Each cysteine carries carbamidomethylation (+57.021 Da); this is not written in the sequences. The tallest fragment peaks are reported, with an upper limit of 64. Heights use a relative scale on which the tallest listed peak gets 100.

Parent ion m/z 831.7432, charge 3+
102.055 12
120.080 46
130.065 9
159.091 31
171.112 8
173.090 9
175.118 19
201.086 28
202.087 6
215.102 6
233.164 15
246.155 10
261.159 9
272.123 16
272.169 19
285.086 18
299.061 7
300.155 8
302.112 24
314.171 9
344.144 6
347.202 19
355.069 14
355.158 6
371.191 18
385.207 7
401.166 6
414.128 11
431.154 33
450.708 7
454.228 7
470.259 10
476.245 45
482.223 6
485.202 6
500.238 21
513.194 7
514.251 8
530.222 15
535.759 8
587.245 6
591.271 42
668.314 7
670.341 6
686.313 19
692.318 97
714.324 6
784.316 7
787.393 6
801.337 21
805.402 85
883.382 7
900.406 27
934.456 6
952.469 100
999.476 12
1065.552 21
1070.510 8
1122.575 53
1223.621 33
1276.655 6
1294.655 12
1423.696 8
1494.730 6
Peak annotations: 175.118 = y(1) +R, 246.155 = y(2) +A, 347.202 = y(3) +T, 476.245 = y(4) +E, 591.271 = y(5) +D, 692.318 = y(6) +T, 805.402 = y(7) +L, 952.469 = y(8) +F, 1065.552 = y(9) +I, 1122.575 = y(10) +G, 1223.621 = y(11) +T, 1294.655 = y(12) +A, 1423.696 = y(13) +E, 1494.730 = y(14) +A, 302.112 = b(2) +WN(deam), 431.154 = b(3) +E, 530.222 = b(4) +V, 587.245 = b(5) +G, 686.313 = b(6) +V, 801.337 = b(7) +D, 900.406 = b(8) +V, 999.476 = b(9) +V, 1070.510 = b(10) +A, 787.393 = y(7)-H2O, 934.456 = y(8)-H2O, 1276.655 = y(12)-H2O, 285.086 = b(2)-NH3, 414.128 = b(3)-NH3, 513.194 = b(4)-NH3, 784.316 = b(7)-NH3, 883.382 = b(8)-NH3, 171.112 = int VA, 173.090 = int AT, 201.086 = int AE, 215.102 = int VD, 233.164 = int IF-CO, 261.159 = int IF, 272.123 = int GVD, 300.155 = int VAE, 314.171 = int VDV, 344.144 = int N(deam)EV, 371.191 = int VGVD, 385.207 = int EVGV, 401.166 = int N(deam)EVG, 102.055 = Imm-E, 120.080 = Imm-F, 159.091 = Imm-W
Peptide candidates:
1) WN(deam)EVGVDVVAEATGIFLTDETAR - high
Modifications: deamidation on N2 | Formula: C110H169N27O39 | Theoretical neutral mass: 2492.2071 Da | Mass error: +0.3 ppm

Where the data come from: Cleaved with trypsin. MS instrument: Q Exactive HF-X.